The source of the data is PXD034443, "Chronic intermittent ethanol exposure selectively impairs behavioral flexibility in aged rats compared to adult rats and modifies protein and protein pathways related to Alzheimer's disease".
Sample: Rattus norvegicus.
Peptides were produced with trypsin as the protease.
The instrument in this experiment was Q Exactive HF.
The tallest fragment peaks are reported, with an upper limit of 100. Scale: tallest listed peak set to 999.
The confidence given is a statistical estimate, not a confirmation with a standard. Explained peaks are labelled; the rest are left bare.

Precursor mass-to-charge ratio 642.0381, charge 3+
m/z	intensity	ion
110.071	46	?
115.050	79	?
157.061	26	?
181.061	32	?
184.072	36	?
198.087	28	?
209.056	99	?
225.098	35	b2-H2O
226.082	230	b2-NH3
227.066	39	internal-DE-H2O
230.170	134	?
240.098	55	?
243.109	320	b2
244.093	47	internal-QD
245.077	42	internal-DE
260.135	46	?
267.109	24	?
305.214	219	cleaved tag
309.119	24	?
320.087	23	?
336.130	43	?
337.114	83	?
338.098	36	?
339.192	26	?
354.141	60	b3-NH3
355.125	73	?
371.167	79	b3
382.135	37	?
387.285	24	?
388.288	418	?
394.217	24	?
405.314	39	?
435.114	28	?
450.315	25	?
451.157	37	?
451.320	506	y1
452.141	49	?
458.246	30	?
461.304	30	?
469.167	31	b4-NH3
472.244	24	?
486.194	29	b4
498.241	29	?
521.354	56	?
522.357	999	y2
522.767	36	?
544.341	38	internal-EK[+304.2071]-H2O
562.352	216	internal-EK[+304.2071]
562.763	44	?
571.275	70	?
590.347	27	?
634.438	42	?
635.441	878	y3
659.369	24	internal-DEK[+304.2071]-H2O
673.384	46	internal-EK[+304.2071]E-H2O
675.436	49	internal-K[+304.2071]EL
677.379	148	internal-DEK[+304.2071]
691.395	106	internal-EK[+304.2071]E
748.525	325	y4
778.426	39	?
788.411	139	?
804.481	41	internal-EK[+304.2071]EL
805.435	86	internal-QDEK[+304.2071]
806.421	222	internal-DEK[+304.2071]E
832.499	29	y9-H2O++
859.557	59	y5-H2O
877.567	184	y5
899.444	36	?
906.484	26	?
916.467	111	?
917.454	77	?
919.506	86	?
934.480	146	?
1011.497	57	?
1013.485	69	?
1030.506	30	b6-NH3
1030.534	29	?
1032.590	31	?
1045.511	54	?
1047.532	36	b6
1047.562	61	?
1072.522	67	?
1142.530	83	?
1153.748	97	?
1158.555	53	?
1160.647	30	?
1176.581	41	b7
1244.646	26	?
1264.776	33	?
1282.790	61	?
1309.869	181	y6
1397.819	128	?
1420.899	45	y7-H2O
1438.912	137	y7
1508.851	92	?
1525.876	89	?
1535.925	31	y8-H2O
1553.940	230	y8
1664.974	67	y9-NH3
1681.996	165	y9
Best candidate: NQQDEK[+304.2071]ELLAK[+304.2071]
ID confidence: 99%
Precursor mass error: +0.1 ppm; Intensity explained: 62%; Bonds covered: 9 of 10; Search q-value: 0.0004; Taxon: Rattus norvegicus